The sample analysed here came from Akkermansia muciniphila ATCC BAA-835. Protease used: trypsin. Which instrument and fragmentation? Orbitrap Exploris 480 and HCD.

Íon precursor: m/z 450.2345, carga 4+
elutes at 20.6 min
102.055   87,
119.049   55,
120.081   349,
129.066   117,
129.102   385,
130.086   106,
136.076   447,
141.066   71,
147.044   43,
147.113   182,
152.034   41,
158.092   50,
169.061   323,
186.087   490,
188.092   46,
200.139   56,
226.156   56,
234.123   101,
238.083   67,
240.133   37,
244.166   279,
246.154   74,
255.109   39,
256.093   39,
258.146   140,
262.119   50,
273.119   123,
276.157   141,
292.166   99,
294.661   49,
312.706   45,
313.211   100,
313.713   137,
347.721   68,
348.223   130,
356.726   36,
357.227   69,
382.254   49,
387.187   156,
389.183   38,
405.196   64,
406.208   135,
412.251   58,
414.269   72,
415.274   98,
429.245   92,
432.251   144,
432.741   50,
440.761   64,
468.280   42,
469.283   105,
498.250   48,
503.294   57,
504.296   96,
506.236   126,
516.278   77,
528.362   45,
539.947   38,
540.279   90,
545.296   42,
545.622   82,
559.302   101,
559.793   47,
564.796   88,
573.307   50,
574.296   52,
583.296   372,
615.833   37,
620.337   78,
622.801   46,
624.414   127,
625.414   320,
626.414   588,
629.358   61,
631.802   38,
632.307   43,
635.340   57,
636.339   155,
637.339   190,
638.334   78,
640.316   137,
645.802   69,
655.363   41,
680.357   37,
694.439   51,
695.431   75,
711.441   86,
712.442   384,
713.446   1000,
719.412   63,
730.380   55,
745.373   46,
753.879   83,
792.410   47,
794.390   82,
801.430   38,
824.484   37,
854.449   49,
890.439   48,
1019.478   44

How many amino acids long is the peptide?
Number of residues: 15.

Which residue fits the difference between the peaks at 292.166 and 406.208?
The residue matching the gap of 114.042 is asparagine (N), residue mass 114.043.

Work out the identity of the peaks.
147.11 y1+ +K; 276.16 y2+ +E; 405.20 y3+ +E; 498.25 y8++; 583.30 y10++ +GL; 640.32 y11++ +N; 753.88 y13++ +NL; 545.62 y14+++ +K; 292.17 b2+ +YK; 406.21 b3+ +N; 573.31 b10++; 129.10 y1-H2O+; 130.09 y1-NH3+; 258.15 y2-H2O+; 387.19 y3-H2O+; 574.30 y10-H2O++; 631.80 y11-NH3++; 745.37 y13-NH3++; 389.18 b3-NH3+; 564.80 b10-NH3++; 638.33 b11-NH3++; 102.06 immonium E; 120.08 immonium F; 136.08 immonium Y; 632.31 y11-NH3++ 13C

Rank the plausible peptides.
YKNLNGLRGEFTEEK
Match confidence: almost certain
Looks chimeric with: GQSPLGLPK/2 at m/z 448.76, with 186.09 b2+; 244.17 y2+; 273.12 b3+; 414.27 y4+; 540.28 b6+; 711.44 y7+